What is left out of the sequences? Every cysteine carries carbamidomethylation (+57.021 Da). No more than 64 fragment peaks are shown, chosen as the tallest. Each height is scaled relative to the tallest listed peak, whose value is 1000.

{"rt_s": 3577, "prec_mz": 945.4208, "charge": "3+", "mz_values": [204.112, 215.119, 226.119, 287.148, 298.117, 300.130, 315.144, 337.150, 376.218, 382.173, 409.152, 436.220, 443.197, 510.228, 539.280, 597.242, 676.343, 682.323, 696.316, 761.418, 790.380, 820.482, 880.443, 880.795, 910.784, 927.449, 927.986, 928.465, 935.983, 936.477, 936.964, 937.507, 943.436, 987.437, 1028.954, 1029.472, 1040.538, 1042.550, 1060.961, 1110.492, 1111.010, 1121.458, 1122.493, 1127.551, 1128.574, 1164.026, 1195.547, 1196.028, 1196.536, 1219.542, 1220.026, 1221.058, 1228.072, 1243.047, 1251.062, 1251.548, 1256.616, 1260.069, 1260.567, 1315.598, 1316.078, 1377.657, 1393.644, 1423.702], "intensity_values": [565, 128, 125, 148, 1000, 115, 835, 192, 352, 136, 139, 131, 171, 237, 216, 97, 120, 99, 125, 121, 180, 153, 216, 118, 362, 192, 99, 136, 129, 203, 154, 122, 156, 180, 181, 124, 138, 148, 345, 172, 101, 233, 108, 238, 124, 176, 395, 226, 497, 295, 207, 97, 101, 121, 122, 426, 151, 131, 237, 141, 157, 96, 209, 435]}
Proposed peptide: WQEGNVFSCSVM(ox)HEALH(ox)NHYTQK
Probability: 70%
Other possibilities: none of these (prob. 30%)
Neutral mass: 2833.241 Da
Identified fragments: 298.117 -> b2-NH3 | 315.144 -> b2 | 1196.536 -> y20++ M+1 | 1251.548 -> y21-H2O++ | 376.218 -> y3 | 1060.961 -> y17++ | 1127.551 -> y9 | 1260.567 -> y21++ | 1196.028 -> y20++ | 539.280 -> y4 | 1393.644 -> y11 | 790.380 -> y6 | 987.437 -> y16++ | 1164.026 -> y20-CH4SO++ | 1110.492 -> y18++ | 1316.078 -> y22-NH3++ | 943.436 -> y7 | 1256.616 -> y10 | 287.148 -> a2 | 696.316 -> b6-H2O | 676.343 -> y5 | 597.242 -> b5-H2O

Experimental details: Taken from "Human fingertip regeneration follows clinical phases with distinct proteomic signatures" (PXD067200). Organism(s): Homo sapiens. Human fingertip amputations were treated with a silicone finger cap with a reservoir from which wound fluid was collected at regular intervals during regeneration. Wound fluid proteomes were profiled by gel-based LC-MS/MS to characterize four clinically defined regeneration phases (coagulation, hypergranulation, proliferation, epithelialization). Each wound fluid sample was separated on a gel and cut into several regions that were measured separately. The sample: material: wound fluid; clinical group: fingertip amputation wound; treatment: silicone finger cap. The enzyme used for digestion was trypsin. MS/MS acquired on Q Exactive HF.